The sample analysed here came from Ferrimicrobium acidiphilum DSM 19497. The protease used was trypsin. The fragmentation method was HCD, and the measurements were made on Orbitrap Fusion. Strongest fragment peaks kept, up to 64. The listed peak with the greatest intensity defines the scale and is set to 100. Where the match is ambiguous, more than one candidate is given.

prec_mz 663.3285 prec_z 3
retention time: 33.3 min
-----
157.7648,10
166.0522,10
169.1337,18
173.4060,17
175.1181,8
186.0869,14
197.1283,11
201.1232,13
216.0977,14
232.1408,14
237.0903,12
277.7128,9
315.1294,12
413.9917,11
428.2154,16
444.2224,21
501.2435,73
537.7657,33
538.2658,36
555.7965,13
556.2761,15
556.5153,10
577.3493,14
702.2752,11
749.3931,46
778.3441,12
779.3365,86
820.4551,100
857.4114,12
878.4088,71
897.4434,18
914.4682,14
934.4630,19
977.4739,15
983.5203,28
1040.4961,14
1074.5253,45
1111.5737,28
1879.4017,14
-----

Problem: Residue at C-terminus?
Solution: R (arginine).

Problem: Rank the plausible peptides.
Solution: ANELQLGSTPVVDYGPN(deam)GR (confidence 0.98)

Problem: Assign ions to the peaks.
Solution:
  175.1181 y1+
  232.1408 y2+
  444.2224 y4+
  501.2435 y5+
  779.3365 y7+
  878.4088 y8+
  977.4739 y9+
  1074.5253 y10+
  537.7657 y10++
  186.0869 b2+
  315.1294 b3+
  428.2154 b4+
  556.2761 b5+
  914.4682 b9+
  538.2658 b5-H2O+
  897.4434 b9-NH3+
  169.1337 internal PV-CO
  197.1283 internal PV

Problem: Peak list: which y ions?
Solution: y1, y2, y4, y5, y7, y8, y9 and y10.